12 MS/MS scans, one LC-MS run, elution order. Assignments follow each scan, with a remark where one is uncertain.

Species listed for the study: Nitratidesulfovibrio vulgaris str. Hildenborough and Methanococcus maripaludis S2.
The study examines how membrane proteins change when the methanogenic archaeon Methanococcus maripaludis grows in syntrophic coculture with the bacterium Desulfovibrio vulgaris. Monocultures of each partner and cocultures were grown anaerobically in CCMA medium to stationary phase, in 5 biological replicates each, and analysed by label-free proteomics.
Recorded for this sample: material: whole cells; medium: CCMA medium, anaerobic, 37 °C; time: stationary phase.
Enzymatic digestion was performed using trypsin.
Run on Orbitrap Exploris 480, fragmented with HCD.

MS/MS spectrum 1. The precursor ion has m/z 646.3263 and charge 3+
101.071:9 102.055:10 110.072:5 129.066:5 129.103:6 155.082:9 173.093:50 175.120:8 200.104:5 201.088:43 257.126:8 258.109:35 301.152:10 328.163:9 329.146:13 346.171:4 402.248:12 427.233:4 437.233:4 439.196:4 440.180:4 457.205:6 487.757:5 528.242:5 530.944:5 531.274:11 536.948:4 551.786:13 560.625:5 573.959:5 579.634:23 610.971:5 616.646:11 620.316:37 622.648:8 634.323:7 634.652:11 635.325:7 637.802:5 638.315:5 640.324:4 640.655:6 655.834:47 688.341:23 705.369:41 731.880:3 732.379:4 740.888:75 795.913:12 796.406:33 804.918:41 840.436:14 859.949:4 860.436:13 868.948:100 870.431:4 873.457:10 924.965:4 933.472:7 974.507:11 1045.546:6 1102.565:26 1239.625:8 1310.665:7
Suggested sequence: AEGAQAVAHGATGKGNDQVR
ID confidence: firm
Bonds covered: 15 of 19 | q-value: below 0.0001
Matched peaks: {"y18++": 868.948, "y15++": 740.888, "a2+": 173.093, "y13++": 655.834, "b2+": 201.088, "y14++": 705.369, "y16++": 804.918, "y12++": 620.316, "b3+": 258.109, "y16-NH3++": 796.406, "y11+": 1102.565, "y18+++": 579.634, "y6+": 688.341, "y17++": 840.436, "b4+": 329.146, "y11++": 551.786, "y18-NH3++": 860.436, "y3+": 402.248, "y16-H2O++": 795.913, "y9+": 974.507, "y8+": 873.457, "a4+": 301.152, "imm(E)": 102.055, "imm(Q)": 101.071, "internal-GAQA": 328.163, "y12+": 1239.625, "internal-GAQ": 257.126, "y1+": 175.120, "y19+++": 622.648, "y19++": 933.472, "y13+": 1310.665, "p-NH3+++": 640.655, "b5+": 457.205, "y10+": 1045.546, "y9++": 487.757, "internal-GA": 129.066, "b6+": 528.242, "internal-AQ": 200.104, "y17+++": 560.625, "imm(H)": 110.072, "y18-H2O++": 859.949, "b5-H2O+": 439.196, "p-H2O+++": 640.324, "y8++": 437.233, "b5-NH3+": 440.180, "y15-NH3++": 732.379, "y15-H2O++": 731.880}

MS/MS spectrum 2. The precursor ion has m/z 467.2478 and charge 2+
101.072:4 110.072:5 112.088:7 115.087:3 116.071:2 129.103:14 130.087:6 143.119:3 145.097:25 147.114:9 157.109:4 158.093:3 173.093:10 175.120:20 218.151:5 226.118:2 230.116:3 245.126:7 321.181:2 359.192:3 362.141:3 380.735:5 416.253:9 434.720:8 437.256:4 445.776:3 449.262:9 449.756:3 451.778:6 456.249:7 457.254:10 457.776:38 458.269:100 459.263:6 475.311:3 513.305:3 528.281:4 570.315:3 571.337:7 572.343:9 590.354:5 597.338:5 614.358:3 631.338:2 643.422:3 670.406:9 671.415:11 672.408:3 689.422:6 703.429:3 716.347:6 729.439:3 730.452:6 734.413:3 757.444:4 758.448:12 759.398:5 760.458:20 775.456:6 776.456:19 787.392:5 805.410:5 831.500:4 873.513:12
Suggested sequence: RIEEMGAK
ID confidence: good
Bonds covered: 3 of 7 | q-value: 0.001
Matched peaks: {"y1-H2O+": 129.103, "y1+": 147.114, "imm(R-NH3)": 112.088, "y1-NH3+": 130.087, "b6+": 716.347, "y2+": 218.151, "b4+": 528.281}

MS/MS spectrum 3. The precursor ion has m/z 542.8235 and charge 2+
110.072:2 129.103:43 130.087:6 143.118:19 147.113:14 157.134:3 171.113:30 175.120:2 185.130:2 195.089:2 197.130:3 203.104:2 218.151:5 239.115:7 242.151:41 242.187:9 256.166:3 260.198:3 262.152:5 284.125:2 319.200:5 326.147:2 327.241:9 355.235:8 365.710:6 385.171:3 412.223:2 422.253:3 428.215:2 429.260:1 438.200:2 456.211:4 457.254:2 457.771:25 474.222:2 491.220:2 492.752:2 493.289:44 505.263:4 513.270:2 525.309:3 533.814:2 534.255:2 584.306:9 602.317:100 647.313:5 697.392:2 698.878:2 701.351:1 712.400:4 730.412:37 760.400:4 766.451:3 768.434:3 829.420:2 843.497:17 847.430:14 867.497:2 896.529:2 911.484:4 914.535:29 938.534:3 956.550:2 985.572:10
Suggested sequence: VAALKPGETAK
ID confidence: firm
Bonds covered: 9 of 10 | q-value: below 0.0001
Matched peaks: {"y6+": 602.317, "y10++": 493.289, "y1-H2O+": 129.103, "b3+": 242.151, "y7+": 730.412, "b2+": 171.113, "y9+": 914.535, "y9++": 457.771, "a2+": 143.118, "y8+": 843.497, "y1+": 147.113, "y10+": 985.572, "a4+": 327.241, "y6-H2O+": 584.306, "internal-LK": 242.187, "b4+": 355.235, "y1-NH3+": 130.087, "y7++": 365.710, "y3+": 319.200, "y2+": 218.151, "internal-PGETA": 456.211, "y7-H2O+": 712.400, "y5+": 505.263, "b10+": 938.534, "internal-AL-CO": 157.134, "internal-PGET": 385.171, "y8++": 422.253, "b8+": 766.451, "internal-AAL": 256.166, "b9+": 867.497, "p-H2O++": 533.814, "internal-AL": 185.130, "internal-PGE": 284.125, "y9-H2O+": 896.529, "internal-KPGE": 412.223}
Probably co-isolated: THSIGVGGDSR [z=2] - y1+ 175.120, b2+ 239.115, y2+ 262.152, b3+ 326.147, y5+ 491.220, y7+ 647.313, y8+ 760.400, y9+ 847.430

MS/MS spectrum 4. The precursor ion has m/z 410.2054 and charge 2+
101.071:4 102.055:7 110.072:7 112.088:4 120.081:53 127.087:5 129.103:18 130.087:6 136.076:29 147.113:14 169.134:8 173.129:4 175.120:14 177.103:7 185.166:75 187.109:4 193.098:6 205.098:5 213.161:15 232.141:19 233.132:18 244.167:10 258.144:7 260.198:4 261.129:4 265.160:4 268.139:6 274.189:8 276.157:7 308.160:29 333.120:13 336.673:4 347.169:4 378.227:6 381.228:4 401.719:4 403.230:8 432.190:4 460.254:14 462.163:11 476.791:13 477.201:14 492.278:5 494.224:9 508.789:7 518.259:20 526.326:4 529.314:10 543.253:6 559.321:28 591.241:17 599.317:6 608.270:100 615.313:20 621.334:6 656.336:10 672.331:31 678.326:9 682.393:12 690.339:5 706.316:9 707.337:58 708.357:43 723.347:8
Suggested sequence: FGPDEVR
ID confidence: firm
Bonds covered: 6 of 6 | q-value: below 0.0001
Matched peaks: {"imm(F)": 120.081, "y6+": 672.331, "y5++": 308.160, "y4+": 518.259, "y5+": 615.313, "y1+": 175.120, "y3+": 403.230, "y2+": 274.189, "a2+": 177.103, "imm(E)": 102.055, "b2+": 205.098, "y6++": 336.673, "imm(R-NH3)": 112.088}

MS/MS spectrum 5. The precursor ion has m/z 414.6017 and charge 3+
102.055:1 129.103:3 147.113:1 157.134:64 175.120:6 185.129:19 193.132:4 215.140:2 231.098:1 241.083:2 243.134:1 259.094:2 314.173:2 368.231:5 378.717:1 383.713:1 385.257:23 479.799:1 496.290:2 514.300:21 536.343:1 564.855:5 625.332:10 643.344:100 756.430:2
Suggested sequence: IGIKEDKIVVK
ID confidence: good
Bonds covered: 4 of 10 | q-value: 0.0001
Matched peaks: {"y10++": 564.855, "y1-H2O+": 129.103, "y8++": 479.799, "imm(E)": 102.055, "y1+": 147.113, "y9++": 536.343}
Probably co-isolated: AIEEPLR [z=2] - y1+ 175.120, b2+ 185.129, b3+ 314.173, y3+ 385.257, y4+ 514.300, y5+ 643.344, y6+ 756.430

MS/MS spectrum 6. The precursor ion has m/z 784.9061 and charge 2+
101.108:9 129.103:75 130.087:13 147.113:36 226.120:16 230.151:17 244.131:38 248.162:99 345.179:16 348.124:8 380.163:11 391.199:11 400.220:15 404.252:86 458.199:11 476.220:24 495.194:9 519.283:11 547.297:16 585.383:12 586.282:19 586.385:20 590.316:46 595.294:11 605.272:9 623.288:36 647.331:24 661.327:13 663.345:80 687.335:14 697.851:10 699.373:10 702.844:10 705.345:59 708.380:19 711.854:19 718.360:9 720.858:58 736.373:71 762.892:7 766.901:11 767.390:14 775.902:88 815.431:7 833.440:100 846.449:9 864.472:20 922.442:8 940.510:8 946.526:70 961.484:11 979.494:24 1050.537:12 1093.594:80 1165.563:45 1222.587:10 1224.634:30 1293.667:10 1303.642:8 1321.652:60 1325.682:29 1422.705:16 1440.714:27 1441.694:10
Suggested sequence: KDTMFIKDADGVTK
ID confidence: firm
Bonds covered: 13 of 13 | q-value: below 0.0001
Matched peaks: {"y8+": 833.440, "y2+": 248.162, "p-H2O++": 775.902, "y4+": 404.252, "y10+": 1093.594, "y12++": 663.345, "y1-H2O+": 129.103, "b6+": 736.373, "y9+": 946.526, "b12+": 1321.652, "y7+": 705.345, "y13++": 720.858, "y6+": 590.316, "b10+": 1165.563, "b2+": 244.131, "y1+": 147.113, "b5+": 623.288, "y11+": 1224.634, "y12+": 1325.682, "y13+": 1440.714, "b8+": 979.494, "b4+": 476.220, "b7+": 864.472, "b13++": 711.854, "a6+": 708.380, "y2-H2O+": 230.151, "b13+": 1422.705, "y10++": 547.297, "b3+": 345.179, "b2-H2O+": 226.120, "y7-H2O+": 687.335, "y1-NH3+": 130.087, "b12++": 661.327, "b9+": 1050.537, "b8-H2O+": 961.484, "a5+": 595.294, "internal-TMF": 380.163, "y5+": 519.283, "b11+": 1222.587, "b13-H2O++": 702.844, "internal-DTMF": 495.194, "a1+": 101.108, "b6-H2O+": 718.360, "b5-H2O+": 605.272, "b12-H2O+": 1303.642, "internal-DTM": 348.124, "y8-H2O+": 815.431}

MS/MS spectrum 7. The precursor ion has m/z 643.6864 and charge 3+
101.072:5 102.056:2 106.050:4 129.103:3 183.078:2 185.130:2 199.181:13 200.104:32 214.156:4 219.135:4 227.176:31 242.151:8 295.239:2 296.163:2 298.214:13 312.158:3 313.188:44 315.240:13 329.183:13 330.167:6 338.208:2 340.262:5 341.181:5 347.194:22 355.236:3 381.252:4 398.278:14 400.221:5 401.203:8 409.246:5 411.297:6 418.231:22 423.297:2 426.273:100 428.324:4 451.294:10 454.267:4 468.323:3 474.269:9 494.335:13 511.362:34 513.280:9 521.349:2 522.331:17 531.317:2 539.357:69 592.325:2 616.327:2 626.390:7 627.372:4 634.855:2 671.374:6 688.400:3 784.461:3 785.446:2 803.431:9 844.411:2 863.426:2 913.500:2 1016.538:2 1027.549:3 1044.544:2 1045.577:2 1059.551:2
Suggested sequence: KQDVTVIENVDTLPTTR
ID confidence: good
Bonds covered: 7 of 16 | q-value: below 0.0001
Matched peaks: {"y7+": 803.431, "y4+": 474.269, "b6+": 671.374, "imm(Q)": 101.072, "y6+": 688.400, "b7+": 784.461, "b9+": 1027.549, "b8+": 913.500, "y9+": 1016.538, "imm(E)": 102.056}

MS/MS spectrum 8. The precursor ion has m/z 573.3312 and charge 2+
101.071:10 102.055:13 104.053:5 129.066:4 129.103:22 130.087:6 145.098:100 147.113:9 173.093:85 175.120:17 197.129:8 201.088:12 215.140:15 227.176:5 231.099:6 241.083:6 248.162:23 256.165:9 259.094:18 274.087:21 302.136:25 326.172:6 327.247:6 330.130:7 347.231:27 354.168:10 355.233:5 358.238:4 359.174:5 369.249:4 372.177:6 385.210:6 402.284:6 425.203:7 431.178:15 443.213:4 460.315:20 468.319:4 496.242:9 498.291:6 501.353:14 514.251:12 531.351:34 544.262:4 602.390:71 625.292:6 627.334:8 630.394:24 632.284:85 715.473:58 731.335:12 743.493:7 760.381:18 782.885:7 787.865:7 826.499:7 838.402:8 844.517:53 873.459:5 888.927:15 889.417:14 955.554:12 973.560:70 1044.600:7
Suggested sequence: TAEELAAIVTK
ID confidence: firm
Bonds covered: 10 of 10 | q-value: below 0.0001
Matched peaks: {"a2+": 145.098, "b2+": 173.093, "y6+": 602.390, "y9+": 973.560, "y7+": 715.473, "y8+": 844.517, "y5+": 531.351, "y3+": 347.231, "b3+": 302.136, "y2+": 248.162, "y1-H2O+": 129.103, "y4+": 460.315, "internal-EE": 259.094, "b4+": 431.178, "imm(E)": 102.055, "internal-AE": 201.088, "y9-H2O+": 955.554, "internal-EEL-H2O": 354.168, "y1+": 147.113, "internal-LAA": 256.165, "y8-H2O+": 826.499, "y10+": 1044.600, "internal-AEE": 330.130, "y1-NH3+": 130.087, "internal-EE-H2O": 241.083, "internal-ELAA": 385.210, "internal-EEL": 372.177, "internal-EE-CO": 231.099, "internal-AAIV": 355.233, "y7++": 358.238, "b5+": 544.262, "internal-LAAI": 369.249, "internal-AEEL": 443.213}

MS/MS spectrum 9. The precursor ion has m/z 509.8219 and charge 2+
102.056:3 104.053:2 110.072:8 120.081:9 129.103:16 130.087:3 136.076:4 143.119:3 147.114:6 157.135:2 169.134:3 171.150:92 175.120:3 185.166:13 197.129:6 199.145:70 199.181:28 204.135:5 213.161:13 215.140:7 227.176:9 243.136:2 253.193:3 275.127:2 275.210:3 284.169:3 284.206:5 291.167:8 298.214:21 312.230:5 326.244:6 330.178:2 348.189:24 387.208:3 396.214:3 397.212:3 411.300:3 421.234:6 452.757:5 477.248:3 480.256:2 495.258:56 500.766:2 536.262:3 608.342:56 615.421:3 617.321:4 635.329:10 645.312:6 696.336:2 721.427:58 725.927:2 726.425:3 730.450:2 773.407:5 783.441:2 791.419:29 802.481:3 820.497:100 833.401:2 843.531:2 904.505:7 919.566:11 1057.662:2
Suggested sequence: VVVLIFGSGK
ID confidence: firm
Bonds covered: 9 of 9 | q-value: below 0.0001
Matched peaks: {"y8+": 820.497, "a2+": 171.150, "b2+": 199.145, "y7+": 721.427, "y6+": 608.342, "y5+": 495.258, "internal-LI-CO": 199.181, "y4+": 348.189, "b3+": 298.214, "y1-H2O+": 129.103, "internal-VL": 213.161, "internal-VL-CO": 185.166, "y9+": 919.566, "internal-LI": 227.176, "imm(F)": 120.081, "y3+": 291.167, "internal-VLI": 326.244, "y1+": 147.114, "y2+": 204.135, "internal-VVL": 312.230, "y1-NH3+": 130.087, "b4+": 411.300, "y5-H2O+": 477.248, "y8-H2O+": 802.481, "y4-H2O+": 330.178}

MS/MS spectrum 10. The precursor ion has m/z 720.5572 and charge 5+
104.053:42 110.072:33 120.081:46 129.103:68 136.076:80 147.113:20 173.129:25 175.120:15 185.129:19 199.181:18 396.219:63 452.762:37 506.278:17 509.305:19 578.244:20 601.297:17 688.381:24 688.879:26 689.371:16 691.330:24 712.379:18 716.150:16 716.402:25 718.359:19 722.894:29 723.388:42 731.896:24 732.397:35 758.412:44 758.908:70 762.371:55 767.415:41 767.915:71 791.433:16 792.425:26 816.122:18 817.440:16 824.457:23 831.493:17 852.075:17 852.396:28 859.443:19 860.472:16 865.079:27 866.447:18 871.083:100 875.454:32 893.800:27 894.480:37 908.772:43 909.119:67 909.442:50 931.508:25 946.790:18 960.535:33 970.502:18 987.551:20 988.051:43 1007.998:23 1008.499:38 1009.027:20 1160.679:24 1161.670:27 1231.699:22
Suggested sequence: YGDEILALLGTADDHPVLHEMWHM[Oxidation]SDLFTKK
ID confidence: tentative
Alternatives: YGDEILALLGTADDHPVLHEM[Oxidation]WHMSDLFTKK (speculative)
The peaks do not settle the modification site.
Matched peaks (first sequence): {"y22+++": 871.083, "imm(Y)": 136.076, "y1-H2O+": 129.103, "b7+": 762.371, "imm(F)": 120.081, "y23+++": 908.772, "imm(M)": 104.053, "y16++ isotope": 1008.499, "imm(H)": 110.072, "b8+": 875.454, "b6+": 691.330, "y16++": 1007.998, "y1+": 147.113, "b5+": 578.244, "y21+++": 852.075}

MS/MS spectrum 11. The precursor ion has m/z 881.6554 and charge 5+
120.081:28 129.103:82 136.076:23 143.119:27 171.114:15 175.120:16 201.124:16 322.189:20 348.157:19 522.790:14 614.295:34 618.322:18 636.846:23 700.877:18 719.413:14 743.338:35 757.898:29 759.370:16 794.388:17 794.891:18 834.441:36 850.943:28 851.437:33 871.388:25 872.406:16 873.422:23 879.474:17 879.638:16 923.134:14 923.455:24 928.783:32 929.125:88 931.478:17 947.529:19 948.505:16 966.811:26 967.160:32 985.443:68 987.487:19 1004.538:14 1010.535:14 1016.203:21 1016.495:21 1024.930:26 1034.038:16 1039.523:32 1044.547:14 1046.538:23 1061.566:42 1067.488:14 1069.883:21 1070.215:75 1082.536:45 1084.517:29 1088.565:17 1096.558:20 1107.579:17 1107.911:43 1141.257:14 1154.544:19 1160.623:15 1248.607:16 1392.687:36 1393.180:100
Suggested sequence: IKGGYTVDLGGVEAFLPGSHVDLRPVPDMDALVNQEYEFR
ID confidence: good
Bonds covered: 17 of 39 | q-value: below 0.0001
Matched peaks: {"y24++ isotope": 1393.180, "y24+++ isotope": 929.125, "b31+++ isotope": 1070.215, "y7+": 985.443, "b32+++ isotope": 1107.911, "b11+": 1061.566, "b8+": 834.441, "y24++": 1392.687, "y5+": 743.338, "y4+": 614.295, "b17-NH3++ isotope": 851.437, "y24+++": 928.783, "y8+": 1084.517, "imm(F)": 120.081, "b17-NH3++": 850.943, "y6+": 871.388, "imm(Y)": 136.076, "b31+++": 1069.883, "y2+": 322.189, "y18++": 1096.558, "internal-EAF": 348.157, "b9+": 947.529, "b32+++": 1107.579, "b19++": 931.478, "b18-NH3++": 879.474, "y1+": 175.120, "b12+": 1160.623, "b10+": 1004.538, "b11-NH3+": 1044.547, "b7+": 719.413, "y8-NH3+": 1067.488}

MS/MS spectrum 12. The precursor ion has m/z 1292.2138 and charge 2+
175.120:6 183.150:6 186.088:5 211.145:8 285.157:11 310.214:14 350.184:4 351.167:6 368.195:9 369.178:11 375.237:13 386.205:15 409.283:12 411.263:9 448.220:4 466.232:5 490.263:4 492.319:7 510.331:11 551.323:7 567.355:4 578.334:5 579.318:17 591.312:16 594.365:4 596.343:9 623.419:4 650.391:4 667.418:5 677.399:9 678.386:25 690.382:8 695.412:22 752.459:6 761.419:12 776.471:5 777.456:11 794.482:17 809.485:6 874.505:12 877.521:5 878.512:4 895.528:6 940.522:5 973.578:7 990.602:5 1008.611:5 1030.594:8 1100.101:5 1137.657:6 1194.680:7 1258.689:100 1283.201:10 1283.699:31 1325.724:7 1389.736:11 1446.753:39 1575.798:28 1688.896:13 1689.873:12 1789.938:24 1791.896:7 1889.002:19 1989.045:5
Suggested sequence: QGVTPLVVTLEGMPMGVLAVTDTVR
ID confidence: firm
Bonds covered: 20 of 24 | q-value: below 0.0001
Matched peaks: {"y12+": 1258.689, "y14+": 1446.753, "p-NH3++": 1283.699, "y15+": 1575.798, "b7-NH3+": 678.386, "y17+": 1789.938, "b7+": 695.412, "y18+": 1889.002, "b8+": 794.482, "b6-NH3+": 579.318, "y5+": 591.312, "b4+": 386.205, "internal-PLV": 310.214, "y3+": 375.237, "y8+": 874.505, "y7+": 761.419, "internal-PLVV": 409.283, "internal-PLVVT": 510.331, "b3+": 285.157, "y13+": 1389.736, "b4-NH3+": 369.178, "b8-NH3+": 777.456, "p-H2O++": 1283.201, "b4-H2O+": 368.195, "b6+": 596.343, "internal-VTPL": 411.263, "b7-H2O+": 677.399, "internal-PL": 211.145, "y6+": 690.382, "y10+": 1030.594, "y9+": 973.578, "b13+": 1325.724, "b12+": 1194.680, "b11+": 1137.657, "b9+": 895.528, "internal-PL-CO": 183.150, "y1+": 175.120, "a7+": 667.418, "b5-NH3+": 466.232, "b9-H2O+": 877.521, "b10-H2O+": 990.602, "b6-H2O+": 578.334, "b8-H2O+": 776.471, "b10+": 1008.611, "b2+": 186.088, "y4+": 490.263, "internal-PLVVTL": 623.419}